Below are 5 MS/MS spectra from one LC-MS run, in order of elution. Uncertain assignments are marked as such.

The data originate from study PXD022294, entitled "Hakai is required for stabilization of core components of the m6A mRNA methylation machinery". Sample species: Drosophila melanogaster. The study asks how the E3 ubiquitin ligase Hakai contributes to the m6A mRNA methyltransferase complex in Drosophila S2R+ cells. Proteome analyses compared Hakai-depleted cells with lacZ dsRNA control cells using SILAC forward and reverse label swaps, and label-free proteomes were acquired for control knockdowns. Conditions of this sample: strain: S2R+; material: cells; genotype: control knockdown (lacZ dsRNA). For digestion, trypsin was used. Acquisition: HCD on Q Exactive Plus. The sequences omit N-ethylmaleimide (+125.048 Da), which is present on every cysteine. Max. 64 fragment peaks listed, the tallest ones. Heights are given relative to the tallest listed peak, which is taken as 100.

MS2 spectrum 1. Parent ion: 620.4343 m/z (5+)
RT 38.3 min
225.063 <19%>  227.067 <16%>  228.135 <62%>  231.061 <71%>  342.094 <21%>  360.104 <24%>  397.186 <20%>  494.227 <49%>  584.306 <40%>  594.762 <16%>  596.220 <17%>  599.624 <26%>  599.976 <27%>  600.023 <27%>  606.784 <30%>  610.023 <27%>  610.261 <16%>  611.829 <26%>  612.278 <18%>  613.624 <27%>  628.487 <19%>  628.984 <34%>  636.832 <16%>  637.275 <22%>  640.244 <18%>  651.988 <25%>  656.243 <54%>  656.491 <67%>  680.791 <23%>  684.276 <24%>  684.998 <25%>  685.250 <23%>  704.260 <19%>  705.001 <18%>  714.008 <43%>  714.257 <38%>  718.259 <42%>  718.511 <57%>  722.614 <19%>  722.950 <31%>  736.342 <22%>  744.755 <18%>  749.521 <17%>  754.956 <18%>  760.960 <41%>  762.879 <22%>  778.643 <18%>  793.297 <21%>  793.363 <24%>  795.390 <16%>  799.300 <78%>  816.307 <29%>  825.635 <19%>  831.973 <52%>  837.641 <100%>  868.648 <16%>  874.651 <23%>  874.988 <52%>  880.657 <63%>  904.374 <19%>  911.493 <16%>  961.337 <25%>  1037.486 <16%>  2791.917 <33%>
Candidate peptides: {"NIDDEDDDDDEHGDHSGGGDGHGHGM(ox)FTK isolated at M+1": "probable"}
Calculated mass: 3096.1296 Da
Bond coverage: 12 of 28
Species: Drosophila melanogaster
Residues the ladder does not order: N1-I2, D10-H15, G17-D20, G21-H22, H24-K29
Interpreted peaks:
225.063 <19%>(n/a)  227.067 <16%>(n/a)  228.135 <62%>(b2)  231.061 <71%>(n/a)  342.094 <21%>(internal DDE-H2O)  360.104 <24%>(internal DDE)  397.186 <20%>(y7++)  494.227 <49%>(y9++)  584.306 <40%>(n/a)  594.762 <16%>(n/a)  596.220 <17%>(n/a)  599.624 <26%>(n/a)  599.976 <27%>(n/a)  600.023 <27%>(n/a)  606.784 <30%>(n/a)  610.023 <27%>(n/a)  610.261 <16%>(n/a)  611.829 <26%>(n/a)  612.278 <18%>(n/a)  613.624 <27%>(n/a)  628.487 <19%>(n/a)  628.984 <34%>(n/a)  636.832 <16%>(n/a)  637.275 <22%>(y13++)  640.244 <18%>(n/a)  651.988 <25%>(n/a)  656.243 <54%>(n/a)  656.491 <67%>(n/a)  680.791 <23%>(y14++)  684.276 <24%>(y20+++)  684.998 <25%>(n/a)  685.250 <23%>(n/a)  704.260 <19%>(n/a)  705.001 <18%>(n/a)  714.008 <43%>(n/a)  714.257 <38%>(n/a)  718.259 <42%>(n/a)  718.511 <57%>(n/a)  722.614 <19%>(y21+++)  722.950 <31%>(y21+++ M+1)  736.342 <22%>(y6)  744.755 <18%>(n/a)  749.521 <17%>(n/a)  754.956 <18%>(n/a)  760.960 <41%>(y22+++)  762.879 <22%>(n/a)  778.643 <18%>(n/a)  793.297 <21%>(n/a)  793.363 <24%>(y7)  795.390 <16%>(n/a)  799.300 <78%>(y23+++)  816.307 <29%>(n/a)  825.635 <19%>(n/a)  831.973 <52%>(n/a)  837.641 <100%>(y24+++)  868.648 <16%>(n/a)  874.651 <23%>(n/a)  874.988 <52%>(n/a)  880.657 <63%>(y25+++)  904.374 <19%>(n/a)  911.493 <16%>(n/a)  961.337 <25%>(n/a)  1037.486 <16%>(n/a)  2791.917 <33%>(n/a)

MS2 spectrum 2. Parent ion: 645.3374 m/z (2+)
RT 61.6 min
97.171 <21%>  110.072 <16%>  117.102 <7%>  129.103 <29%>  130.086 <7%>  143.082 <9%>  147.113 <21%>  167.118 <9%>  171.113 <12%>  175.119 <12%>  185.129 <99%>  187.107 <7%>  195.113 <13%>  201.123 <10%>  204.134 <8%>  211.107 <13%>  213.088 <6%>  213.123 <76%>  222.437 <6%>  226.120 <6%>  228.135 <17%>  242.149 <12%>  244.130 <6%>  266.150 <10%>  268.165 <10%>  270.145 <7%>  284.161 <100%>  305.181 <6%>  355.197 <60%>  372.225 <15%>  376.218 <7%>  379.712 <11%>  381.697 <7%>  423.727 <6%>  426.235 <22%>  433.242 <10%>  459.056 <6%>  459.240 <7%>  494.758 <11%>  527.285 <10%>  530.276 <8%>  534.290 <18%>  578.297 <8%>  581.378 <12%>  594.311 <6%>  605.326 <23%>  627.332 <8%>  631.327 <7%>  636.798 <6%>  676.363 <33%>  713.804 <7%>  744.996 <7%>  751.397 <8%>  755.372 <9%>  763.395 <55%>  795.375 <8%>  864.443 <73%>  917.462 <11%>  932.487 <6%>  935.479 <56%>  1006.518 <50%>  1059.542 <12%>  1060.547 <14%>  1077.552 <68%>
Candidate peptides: {"(ac)-AVAAATSAATGATGK": "probable"}
Calculated mass: 1288.6623 Da
Precursor error: -1.6 ppm
Bond coverage: 13 of 14
Residues the ladder does not order: A1-V2
Interpreted peaks:
97.171 <21%>(n/a)  110.072 <16%>(n/a)  117.102 <7%>(n/a)  129.103 <29%>(y1-H2O)  130.086 <7%>(y1-NH3)  143.082 <9%>(internal AA)  147.113 <21%>(y1)  167.118 <9%>(n/a)  171.113 <12%>(internal VA)  175.119 <12%>(n/a)  185.129 <99%>(a2)  187.107 <7%>(y2-NH3)  195.113 <13%>(b2-H2O)  201.123 <10%>(n/a)  204.134 <8%>(y2)  211.107 <13%>(n/a)  213.088 <6%>(n/a)  213.123 <76%>(b2)  222.437 <6%>(n/a)  226.120 <6%>(internal AAT-H2O)  228.135 <17%>(n/a)  242.149 <12%>(internal VAA)  244.130 <6%>(internal AAT)  266.150 <10%>(b3-H2O)  268.165 <10%>(n/a)  270.145 <7%>(n/a)  284.161 <100%>(b3)  305.181 <6%>(y3)  355.197 <60%>(b4)  372.225 <15%>(n/a)  376.218 <7%>(y4)  379.712 <11%>(n/a)  381.697 <7%>(n/a)  423.727 <6%>(n/a)  426.235 <22%>(b5)  433.242 <10%>(y5)  459.056 <6%>(n/a)  459.240 <7%>(y11-H2O++)  494.758 <11%>(y12-H2O++)  527.285 <10%>(b6)  530.276 <8%>(y13-H2O++)  534.290 <18%>(y6)  578.297 <8%>(n/a)  581.378 <12%>(n/a)  594.311 <6%>(n/a)  605.326 <23%>(y7)  627.332 <8%>(n/a)  631.327 <7%>(n/a)  636.798 <6%>(n/a)  676.363 <33%>(y8)  713.804 <7%>(n/a)  744.996 <7%>(n/a)  751.397 <8%>(n/a)  755.372 <9%>(n/a)  763.395 <55%>(y9)  795.375 <8%>(n/a)  864.443 <73%>(y10)  917.462 <11%>(y11-H2O)  932.487 <6%>(n/a)  935.479 <56%>(y11)  1006.518 <50%>(y12)  1059.542 <12%>(y13-H2O)  1060.547 <14%>(y13-H2O M+1)  1077.552 <68%>(y13)

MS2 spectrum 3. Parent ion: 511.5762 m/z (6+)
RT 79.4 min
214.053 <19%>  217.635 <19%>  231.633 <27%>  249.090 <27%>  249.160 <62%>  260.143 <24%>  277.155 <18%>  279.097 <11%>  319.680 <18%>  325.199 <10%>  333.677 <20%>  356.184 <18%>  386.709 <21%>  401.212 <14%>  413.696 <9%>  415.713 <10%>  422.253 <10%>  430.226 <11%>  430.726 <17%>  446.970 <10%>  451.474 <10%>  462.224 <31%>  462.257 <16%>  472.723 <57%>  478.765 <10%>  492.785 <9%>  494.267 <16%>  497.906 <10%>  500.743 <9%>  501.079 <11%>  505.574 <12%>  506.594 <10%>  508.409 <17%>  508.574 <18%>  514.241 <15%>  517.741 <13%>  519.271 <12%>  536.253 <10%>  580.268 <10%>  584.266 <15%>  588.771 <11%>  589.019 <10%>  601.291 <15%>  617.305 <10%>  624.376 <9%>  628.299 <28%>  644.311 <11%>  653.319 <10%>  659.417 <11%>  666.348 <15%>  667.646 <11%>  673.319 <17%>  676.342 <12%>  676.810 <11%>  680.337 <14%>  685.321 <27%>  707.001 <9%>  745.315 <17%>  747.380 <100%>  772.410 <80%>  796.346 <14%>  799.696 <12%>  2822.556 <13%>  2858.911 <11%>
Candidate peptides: {"RPAHGFYDTSEEHLQKNEPDFNKM(ox)R isolated at M+2": "favoured", "RPAHGFYDTSEEHLQKN(deam)EPDFNKM(ox)R isolated at M+1": "outside chance"}
A deamidated peptide is hard to tell from a heavier isotope of the unmodified one.
Species: Drosophila melanogaster
Interpreted peaks (top candidate):
214.053 <19%>(n/a)  217.635 <19%>(n/a)  231.633 <27%>(b4++)  249.090 <27%>(n/a)  249.160 <62%>(n/a)  260.143 <24%>(b5++)  277.155 <18%>(n/a)  279.097 <11%>(n/a)  319.680 <18%>(n/a)  325.199 <10%>(b3)  333.677 <20%>(b6++)  356.184 <18%>(y5++)  386.709 <21%>(n/a)  401.212 <14%>(n/a)  413.696 <9%>(y6++)  415.713 <10%>(n/a)  422.253 <10%>(n/a)  430.226 <11%>(y7-CH4SO++)  430.726 <17%>(y7-CH4SO++ M+1)  446.970 <10%>(n/a)  451.474 <10%>(n/a)  462.224 <31%>(y7++)  462.257 <16%>(b4)  472.723 <57%>(b8++)  478.765 <10%>(n/a)  492.785 <9%>(n/a)  494.267 <16%>(n/a)  497.906 <10%>(n/a)  500.743 <9%>(n/a)  501.079 <11%>(n/a)  505.574 <12%>(n/a)  506.594 <10%>(n/a)  508.409 <17%>(precursor-NH3^6)  508.574 <18%>(precursor-NH3^6 M+1)  514.241 <15%>(b9-H2O++)  517.741 <13%>(y8-H2O++)  519.271 <12%>(n/a)  536.253 <10%>(n/a)  580.268 <10%>(n/a)  584.266 <15%>(n/a)  588.771 <11%>(n/a)  589.019 <10%>(n/a)  601.291 <15%>(y14+++)  617.305 <10%>(n/a)  624.376 <9%>(n/a)  628.299 <28%>(n/a)  644.311 <11%>(y15+++)  653.319 <10%>(n/a)  659.417 <11%>(n/a)  666.348 <15%>(b6)  667.646 <11%>(n/a)  673.319 <17%>(y16+++)  676.342 <12%>(n/a)  676.810 <11%>(n/a)  680.337 <14%>(n/a)  685.321 <27%>(n/a)  707.001 <9%>(y17+++)  745.315 <17%>(n/a)  747.380 <100%>(n/a)  772.410 <80%>(n/a)  796.346 <14%>(n/a)  799.696 <12%>(y19+++)  2822.556 <13%>(n/a)  2858.911 <11%>(n/a)

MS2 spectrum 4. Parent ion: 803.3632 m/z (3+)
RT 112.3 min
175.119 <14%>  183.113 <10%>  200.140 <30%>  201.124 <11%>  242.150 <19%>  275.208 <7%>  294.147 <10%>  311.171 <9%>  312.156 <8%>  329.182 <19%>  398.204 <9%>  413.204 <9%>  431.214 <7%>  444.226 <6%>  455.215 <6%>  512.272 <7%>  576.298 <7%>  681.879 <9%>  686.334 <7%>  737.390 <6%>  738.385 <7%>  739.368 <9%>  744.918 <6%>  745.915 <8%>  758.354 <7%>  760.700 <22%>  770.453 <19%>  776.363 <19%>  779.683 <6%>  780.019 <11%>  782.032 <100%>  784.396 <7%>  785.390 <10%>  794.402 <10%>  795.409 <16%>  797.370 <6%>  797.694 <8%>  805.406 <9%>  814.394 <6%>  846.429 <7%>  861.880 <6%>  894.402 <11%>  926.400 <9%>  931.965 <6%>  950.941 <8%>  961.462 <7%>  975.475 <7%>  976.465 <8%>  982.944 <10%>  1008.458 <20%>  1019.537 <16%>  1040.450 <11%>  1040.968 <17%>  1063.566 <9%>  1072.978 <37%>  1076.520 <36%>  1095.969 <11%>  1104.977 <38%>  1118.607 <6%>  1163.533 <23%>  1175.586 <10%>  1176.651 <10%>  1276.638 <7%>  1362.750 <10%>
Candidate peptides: {"AKEDLEQFLMSSDKM(diox)NSQM(ox)K": "outside chance", "AKEDLEQFLM(ox)SSDKMNSQM(diox)K": "outside chance", "AKEDLEQFLM(ox)SSDKM(diox)NSQMK": "outside chance"}
The doubt is over which residue is modified.
Interpreted peaks (top candidate):
175.119 <14%>(n/a)  183.113 <10%>(b2-NH3)  200.140 <30%>(b2)  201.124 <11%>(n/a)  242.150 <19%>(n/a)  275.208 <7%>(n/a)  294.147 <10%>(y2)  311.171 <9%>(b3-H2O)  312.156 <8%>(b3-NH3)  329.182 <19%>(b3)  398.204 <9%>(n/a)  413.204 <9%>(n/a)  431.214 <7%>(n/a)  444.226 <6%>(n/a)  455.215 <6%>(n/a)  512.272 <7%>(n/a)  576.298 <7%>(n/a)  681.879 <9%>(n/a)  686.334 <7%>(b6)  737.390 <6%>(n/a)  738.385 <7%>(n/a)  739.368 <9%>(n/a)  744.918 <6%>(n/a)  745.915 <8%>(n/a)  758.354 <7%>(n/a)  760.700 <22%>(n/a)  770.453 <19%>(n/a)  776.363 <19%>(n/a)  779.683 <6%>(y19+++)  780.019 <11%>(y19+++ M+1)  782.032 <100%>(precursor-CH4SO+++)  784.396 <7%>(n/a)  785.390 <10%>(n/a)  794.402 <10%>(n/a)  795.409 <16%>(n/a)  797.370 <6%>(n/a)  797.694 <8%>(precursor-NH3+++)  805.406 <9%>(n/a)  814.394 <6%>(b7)  846.429 <7%>(n/a)  861.880 <6%>(y14++)  894.402 <11%>(y15-CH4SO++)  926.400 <9%>(y15++)  931.965 <6%>(n/a)  950.941 <8%>(y16-CH4SO++)  961.462 <7%>(b8)  975.475 <7%>(n/a)  976.465 <8%>(n/a)  982.944 <10%>(y16++)  1008.458 <20%>(y17-CH4SO++)  1019.537 <16%>(n/a)  1040.450 <11%>(y17++)  1040.968 <17%>(n/a)  1063.566 <9%>(n/a)  1072.978 <37%>(y18-CH4SO++)  1076.520 <36%>(n/a)  1095.969 <11%>(y18-H2O++)  1104.977 <38%>(y18++)  1118.607 <6%>(n/a)  1163.533 <23%>(n/a)  1175.586 <10%>(n/a)  1176.651 <10%>(n/a)  1276.638 <7%>(n/a)  1362.750 <10%>(n/a)

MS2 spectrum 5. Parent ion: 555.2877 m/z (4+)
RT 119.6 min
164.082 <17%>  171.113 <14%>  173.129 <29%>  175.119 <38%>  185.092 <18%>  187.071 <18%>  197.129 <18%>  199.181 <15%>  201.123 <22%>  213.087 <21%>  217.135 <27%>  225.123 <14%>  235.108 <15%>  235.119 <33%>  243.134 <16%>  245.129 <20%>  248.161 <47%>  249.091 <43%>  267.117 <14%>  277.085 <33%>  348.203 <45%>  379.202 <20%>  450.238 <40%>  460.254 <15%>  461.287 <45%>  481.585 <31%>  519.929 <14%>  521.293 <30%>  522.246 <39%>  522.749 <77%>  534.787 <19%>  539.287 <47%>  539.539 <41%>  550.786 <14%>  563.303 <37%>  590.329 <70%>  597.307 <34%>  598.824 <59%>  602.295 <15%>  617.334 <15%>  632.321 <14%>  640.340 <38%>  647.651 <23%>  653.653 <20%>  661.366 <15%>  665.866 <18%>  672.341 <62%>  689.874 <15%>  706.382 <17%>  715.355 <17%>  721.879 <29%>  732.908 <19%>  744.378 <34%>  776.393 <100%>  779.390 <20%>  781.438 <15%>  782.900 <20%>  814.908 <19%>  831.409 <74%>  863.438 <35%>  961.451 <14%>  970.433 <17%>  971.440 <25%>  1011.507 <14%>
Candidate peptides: {"(+26)-HALLEADVM(ox)AHQDRIESIK": "favoured"}
Interpreted peaks:
164.082 <17%>(b1)  171.113 <14%>(n/a)  173.129 <29%>(n/a)  175.119 <38%>(n/a)  185.092 <18%>(n/a)  187.071 <18%>(n/a)  197.129 <18%>(n/a)  199.181 <15%>(n/a)  201.123 <22%>(n/a)  213.087 <21%>(n/a)  217.135 <27%>(n/a)  225.123 <14%>(n/a)  235.108 <15%>(n/a)  235.119 <33%>(b2)  243.134 <16%>(n/a)  245.129 <20%>(n/a)  248.161 <47%>(n/a)  249.091 <43%>(n/a)  267.117 <14%>(n/a)  277.085 <33%>(n/a)  348.203 <45%>(b3)  379.202 <20%>(n/a)  450.238 <40%>(n/a)  460.254 <15%>(n/a)  461.287 <45%>(b4)  481.585 <31%>(y12+++)  519.929 <14%>(y13+++)  521.293 <30%>(n/a)  522.246 <39%>(n/a)  522.749 <77%>(n/a)  534.787 <19%>(n/a)  539.287 <47%>(precursor-CH4SO++++)  539.539 <41%>(precursor-CH4SO++++ M+1)  550.786 <14%>(precursor-H2O++++)  563.303 <37%>(y9++)  590.329 <70%>(b5)  597.307 <34%>(n/a)  598.824 <59%>(y10++)  602.295 <15%>(n/a)  617.334 <15%>(n/a)  632.321 <14%>(n/a)  640.340 <38%>(y11-CH4SO++)  647.651 <23%>(n/a)  653.653 <20%>(b17+++)  661.366 <15%>(b6)  665.866 <18%>(n/a)  672.341 <62%>(y11++)  689.874 <15%>(y12-CH4SO++)  706.382 <17%>(n/a)  715.355 <17%>(n/a)  721.879 <29%>(y12++)  732.908 <19%>(n/a)  744.378 <34%>(n/a)  776.393 <100%>(b7)  779.390 <20%>(y13++)  781.438 <15%>(n/a)  782.900 <20%>(n/a)  814.908 <19%>(y14++)  831.409 <74%>(n/a)  863.438 <35%>(n/a)  961.451 <14%>(n/a)  970.433 <17%>(n/a)  971.440 <25%>(n/a)  1011.507 <14%>(n/a)